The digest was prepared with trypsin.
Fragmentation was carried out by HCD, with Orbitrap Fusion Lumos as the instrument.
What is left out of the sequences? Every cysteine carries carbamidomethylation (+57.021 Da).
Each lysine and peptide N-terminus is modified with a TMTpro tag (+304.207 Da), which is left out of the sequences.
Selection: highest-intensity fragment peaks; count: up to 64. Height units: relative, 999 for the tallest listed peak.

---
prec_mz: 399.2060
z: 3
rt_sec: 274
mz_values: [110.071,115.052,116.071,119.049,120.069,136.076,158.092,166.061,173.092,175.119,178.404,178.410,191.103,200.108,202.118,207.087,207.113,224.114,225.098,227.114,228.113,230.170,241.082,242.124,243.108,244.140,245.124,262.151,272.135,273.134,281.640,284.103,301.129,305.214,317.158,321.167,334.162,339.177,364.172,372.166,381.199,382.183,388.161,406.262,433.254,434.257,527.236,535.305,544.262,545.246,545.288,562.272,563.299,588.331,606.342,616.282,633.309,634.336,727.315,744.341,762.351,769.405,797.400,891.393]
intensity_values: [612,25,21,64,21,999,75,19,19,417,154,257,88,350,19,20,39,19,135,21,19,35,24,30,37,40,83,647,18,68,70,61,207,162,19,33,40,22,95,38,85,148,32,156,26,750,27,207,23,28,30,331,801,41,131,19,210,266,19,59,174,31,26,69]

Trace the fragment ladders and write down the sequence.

The precursor ion at m/z 399.2060 carries charge 3+, so its neutral mass is 1194.596 Da.

y ladder (C-terminus first), start = water + proton (19.018):
y1 175.119: +156.101 = R
y2 262.151: +87.032 = S
y4 562.272: +300.121 = a gap, perhaps H + Y, or N + W
y5 633.309: +71.037 = A
y6 762.351: +129.042 = E
From the last y ion to the intact peptide (MH+): 433.25 = E with the terminal +304.21

b series, read from the N-terminus, beginning at a proton (1.007):
b1 434.257: +433.250 = E with the terminal +304.21
b2 563.299: +129.042 = E
b3 634.336: +71.037 = A
b4 797.400: +163.064 = Y
Taking water and the last b ion from MH+ leaves 380.19 = an unassigned stretch

Across the two ladders, b 797.400 to the complement of y 262.151: 137.06 = H

EEAYHSR is the matched peptide, and its calculated mass is 1194.595 Da.

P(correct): 99%
Marked peaks: 175.119: y1; 262.151: y2; 200.108: y3++; 562.272: y4; 281.640: y4++; 633.309: y5; 317.158: y5++; 762.351: y6; 434.257: b1; 563.299: b2; 634.336: b3; 797.400: b4; 158.092: y1-NH3; 244.140: y2-H2O; 245.124: y2-NH3; 381.199: y3-H2O; 382.183: y3-NH3; 191.103: y3-H2O++; 544.262: y4-H2O; 545.246: y4-NH3; 616.282: y5-NH3; 744.341: y6-H2O; 545.288: b2-H2O; 406.262: a1; 535.305: a2; 606.342: a3; 769.405: a4; 207.087: int HS-H2O; 225.098: int HS; 273.134: int YH-CO; 301.129: int YH; 372.166: int AYH; 388.161: int YHS; 110.071: imm H; 136.076: imm Y; 305.214: intact tag